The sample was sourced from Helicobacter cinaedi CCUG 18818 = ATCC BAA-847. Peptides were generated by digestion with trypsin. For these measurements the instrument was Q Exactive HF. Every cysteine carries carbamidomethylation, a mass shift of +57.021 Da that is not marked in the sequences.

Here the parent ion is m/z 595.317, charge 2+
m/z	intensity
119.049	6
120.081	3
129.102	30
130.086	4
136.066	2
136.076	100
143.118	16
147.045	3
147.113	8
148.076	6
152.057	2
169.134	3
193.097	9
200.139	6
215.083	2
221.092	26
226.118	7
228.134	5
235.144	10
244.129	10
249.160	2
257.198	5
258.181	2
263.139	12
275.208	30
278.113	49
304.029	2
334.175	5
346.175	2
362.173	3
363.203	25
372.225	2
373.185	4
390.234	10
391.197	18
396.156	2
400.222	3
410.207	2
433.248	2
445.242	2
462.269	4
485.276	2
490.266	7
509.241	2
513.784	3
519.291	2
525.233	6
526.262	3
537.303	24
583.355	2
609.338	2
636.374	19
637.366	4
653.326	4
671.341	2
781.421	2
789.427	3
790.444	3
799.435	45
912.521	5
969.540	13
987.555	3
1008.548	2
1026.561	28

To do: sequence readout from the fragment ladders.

Precursor at m/z 595.317 and 2+, hence neutral mass 1188.619 Da.

y ions in order from the C-terminus, measured from water plus a proton (19.018):
y1 147.113: +128.095 = K
y2 275.208: +128.095 = K
y3 390.234: +115.026 = D
y4 537.303: +147.069 = F
y5 636.374: +99.071 = V
y6 799.435: +163.061 = Y
y7 912.521: +113.086 = L/I
y8 969.540: +57.019 = G
y9 1026.561: +57.021 = G
From the end of the y ladder to the whole peptide (MH+): 163.07 = Y

Starting from a proton (1.007), the b series reads from the N-terminus:
b2 221.092: +220.085 = tentatively G + Y, order unknown
b3 278.113: +57.021 = G
b4 391.197: +113.084 = L/I
b6 653.326: +262.129 = tentatively V + Y, order unknown

With a calculated mass of 1188.618 Da, YGGIYVFDKK is the matched peptide. Note that the steps do not separate L from I.

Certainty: secure
What each peak is:
* 120.081 = imm F
* 129.102 = y1-H2O
* 130.086 = y1-NH3
* 136.076 = imm Y
* 147.113 = y1
* 193.097 = a2
* 221.092 = b2
* 228.134 = internal GGI
* 235.144 = internal YV-CO
* 244.129 = internal DK
* 257.198 = y2-H2O
* 258.181 = y2-NH3
* 263.139 = internal YV
* 275.208 = y2
* 278.113 = b3
* 334.175 = internal GIY
* 362.173 = internal VFD
* 363.203 = a4
* 372.225 = y3-H2O
* 373.185 = b4-H2O
* 390.234 = y3
* 391.197 = b4
* 400.222 = y6^2+
* 410.207 = internal YVF
* 433.248 = internal GIYV
* 485.276 = y8^2+
* 490.266 = internal VFDK
* 513.784 = y9^2+
* 519.291 = y4-H2O
* 525.233 = internal YVFD
* 537.303 = y4
* 636.374 = y5
* 653.326 = b6
* 781.421 = y6-H2O
* 799.435 = y6
* 912.521 = y7
* 969.540 = y8
* 1008.548 = y9-H2O
* 1026.561 = y9